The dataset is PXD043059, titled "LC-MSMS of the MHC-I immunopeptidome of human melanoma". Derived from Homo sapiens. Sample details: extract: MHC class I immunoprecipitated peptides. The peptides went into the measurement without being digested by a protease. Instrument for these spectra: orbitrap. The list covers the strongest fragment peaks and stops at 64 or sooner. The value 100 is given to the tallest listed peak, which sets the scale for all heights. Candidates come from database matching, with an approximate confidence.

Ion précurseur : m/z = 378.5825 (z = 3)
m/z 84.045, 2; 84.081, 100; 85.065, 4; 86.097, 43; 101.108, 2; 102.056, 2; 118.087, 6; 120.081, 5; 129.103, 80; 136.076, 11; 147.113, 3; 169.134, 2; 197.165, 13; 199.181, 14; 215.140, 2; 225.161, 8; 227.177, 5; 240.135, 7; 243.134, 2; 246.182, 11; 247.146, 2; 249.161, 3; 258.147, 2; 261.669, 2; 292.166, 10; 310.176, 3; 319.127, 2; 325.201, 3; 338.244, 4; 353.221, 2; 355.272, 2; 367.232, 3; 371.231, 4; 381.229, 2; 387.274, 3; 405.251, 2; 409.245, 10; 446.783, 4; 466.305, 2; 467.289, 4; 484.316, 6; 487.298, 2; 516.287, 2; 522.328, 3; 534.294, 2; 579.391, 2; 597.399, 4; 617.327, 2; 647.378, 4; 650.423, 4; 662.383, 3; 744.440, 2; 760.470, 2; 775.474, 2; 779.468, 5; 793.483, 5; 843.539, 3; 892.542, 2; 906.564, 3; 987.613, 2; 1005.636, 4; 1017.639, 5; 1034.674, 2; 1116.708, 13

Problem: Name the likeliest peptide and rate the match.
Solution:
1) KLLEKLYKV - 0.99

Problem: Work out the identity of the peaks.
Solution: 84.081 imm(K-NH3); 86.097 imm(L/I); 246.182 y2; 136.076 imm(Y); 409.245 y3; 225.161 b2-NH3; 118.087 y1; 484.316 b4; 779.468 y6; 446.783 y7^2; 650.423 y5; 338.244 b3-NH3; 1005.636 y8; 467.289 b4-NH3; 371.231 int LEK; 522.328 y4; 102.056 imm(E); 405.251 int KLY; 84.045 imm(E-H2O); 466.305 b4-H2O; 892.542 y7; 353.221 int LEK-H2O; 987.613 y8-H2O; 355.272 b3; 101.108 a1; 261.669 y4^2; 381.229 y6-H2O^2; 169.134 b3-H2O^2; 534.294 int EKLY

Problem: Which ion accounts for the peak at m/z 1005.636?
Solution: m/z 1005.636 represents y8, namely the last 8 residues (LLEKLYKV), charge 1+.